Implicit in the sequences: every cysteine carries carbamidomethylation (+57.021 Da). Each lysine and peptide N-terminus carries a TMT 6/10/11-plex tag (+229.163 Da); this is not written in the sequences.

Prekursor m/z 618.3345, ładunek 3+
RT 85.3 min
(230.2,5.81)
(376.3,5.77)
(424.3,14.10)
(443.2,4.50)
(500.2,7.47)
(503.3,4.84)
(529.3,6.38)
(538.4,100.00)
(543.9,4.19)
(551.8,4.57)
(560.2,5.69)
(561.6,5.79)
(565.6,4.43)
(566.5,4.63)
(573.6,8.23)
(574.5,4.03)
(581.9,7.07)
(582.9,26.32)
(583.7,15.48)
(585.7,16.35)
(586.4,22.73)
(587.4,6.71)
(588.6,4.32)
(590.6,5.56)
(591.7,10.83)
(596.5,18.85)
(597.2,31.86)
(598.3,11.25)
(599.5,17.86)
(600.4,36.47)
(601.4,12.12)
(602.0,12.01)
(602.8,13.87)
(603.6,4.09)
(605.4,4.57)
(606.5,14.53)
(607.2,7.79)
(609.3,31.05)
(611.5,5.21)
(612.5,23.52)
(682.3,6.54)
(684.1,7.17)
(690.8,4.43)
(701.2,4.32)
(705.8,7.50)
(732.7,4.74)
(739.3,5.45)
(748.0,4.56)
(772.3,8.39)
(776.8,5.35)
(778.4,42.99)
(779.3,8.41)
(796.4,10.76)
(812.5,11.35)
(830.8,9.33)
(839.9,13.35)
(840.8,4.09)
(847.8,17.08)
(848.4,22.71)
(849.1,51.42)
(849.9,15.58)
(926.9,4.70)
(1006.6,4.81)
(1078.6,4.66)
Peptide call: AAAGYDVEKNNSR
How sure: near certain, 99%
PTMs: only the fixed ones
Molecular formula: C73[13C]8H131N21[15N]2O26
Calculated monoisotopic mass: 1851.9845 Da
Precursor mass error: -1.5 ppm
Bond coverage: 8 of 12
Peptide ends: one end was not made by the enzyme
Fragment ions:
376.3	y3
424.3	y5++
443.2	b3
500.2	b4
538.4	y7++
612.5	precursor-H2O+++
705.8	y10++
776.8	y12++
778.4	b6
779.3	b6 M+1
796.4	b11++
839.9	b12++
1006.6	b8

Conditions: Sample: Rattus norvegicus. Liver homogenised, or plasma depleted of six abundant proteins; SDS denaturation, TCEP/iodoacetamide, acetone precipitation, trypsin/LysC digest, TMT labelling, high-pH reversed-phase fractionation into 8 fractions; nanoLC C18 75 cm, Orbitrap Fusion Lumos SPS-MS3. Conditions of this sample: strain: Han Wistar (RjHan:WI); time: 12 weeks on diet; diet: CDAA and CSAA animals mixed in one TMT plex. Protein cleavage by trypsin. Fragmentation was carried out by CID, with Orbitrap Fusion Lumos as the instrument. The fragment scans are low resolution (about ±0.5 m/z).